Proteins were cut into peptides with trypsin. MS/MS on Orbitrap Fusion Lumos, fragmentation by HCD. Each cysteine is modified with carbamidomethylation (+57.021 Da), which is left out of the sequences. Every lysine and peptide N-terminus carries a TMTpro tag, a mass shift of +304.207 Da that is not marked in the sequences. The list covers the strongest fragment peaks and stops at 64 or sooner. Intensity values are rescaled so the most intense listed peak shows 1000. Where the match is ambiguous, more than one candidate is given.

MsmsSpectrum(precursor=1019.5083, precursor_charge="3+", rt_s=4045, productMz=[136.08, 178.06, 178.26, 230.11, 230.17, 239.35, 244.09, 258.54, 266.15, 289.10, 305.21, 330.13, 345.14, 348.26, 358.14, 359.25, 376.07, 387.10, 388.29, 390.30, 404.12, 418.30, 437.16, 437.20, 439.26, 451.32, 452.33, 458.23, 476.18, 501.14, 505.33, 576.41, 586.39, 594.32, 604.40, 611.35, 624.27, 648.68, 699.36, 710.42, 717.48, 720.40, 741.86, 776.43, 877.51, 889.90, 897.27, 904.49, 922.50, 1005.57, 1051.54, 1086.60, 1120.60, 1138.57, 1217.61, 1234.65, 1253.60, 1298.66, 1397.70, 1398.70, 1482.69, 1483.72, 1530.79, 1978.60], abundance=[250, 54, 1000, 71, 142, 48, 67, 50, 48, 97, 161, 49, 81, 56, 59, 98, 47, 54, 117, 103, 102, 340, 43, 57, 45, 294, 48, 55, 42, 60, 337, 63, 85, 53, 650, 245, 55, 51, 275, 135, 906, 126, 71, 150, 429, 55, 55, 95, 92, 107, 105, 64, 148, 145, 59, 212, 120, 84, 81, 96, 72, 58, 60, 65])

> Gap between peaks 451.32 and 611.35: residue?
Between the peaks lies a gap of 160.03, matching cysteine (C) with carbamidomethylation, for which the residue mass is 160.03.

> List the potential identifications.
LSVLCQDNYLTQDSEEM(ox)VCK
Est. probability: 0.90

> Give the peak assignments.
451.32 = y1, 611.35 = y2, 710.42 = y3, 418.30 = b1, 505.33 = b2, 604.40 = b3, 717.48 = b4, 877.51 = b5, 1005.57 = b6, 1120.60 = b7, 1234.65 = b8, 1397.70 = b9, 594.32 = y2-NH3, 922.50 = y5-CH4SO, 1051.54 = y6-CH4SO, 1138.57 = y7-CH4SO, 1253.60 = y8-CH4SO, 586.39 = b3-H2O, 1217.61 = b8-NH3, 390.30 = a1, 576.41 = a3, 230.11 = TQ internal, 244.09 = QD internal, 289.10 = CQ internal, 345.14 = TQD internal, 358.14 = QDN internal, 404.12 = CQD internal, 458.23 = LTQD internal, 136.08 = imm. Y, 305.21 = intact tag, 1398.70 = b9 13C

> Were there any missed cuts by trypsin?
Missed cleavages: none.

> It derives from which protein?
Complement factor H (Cfh, P06909), residues 832 to 851.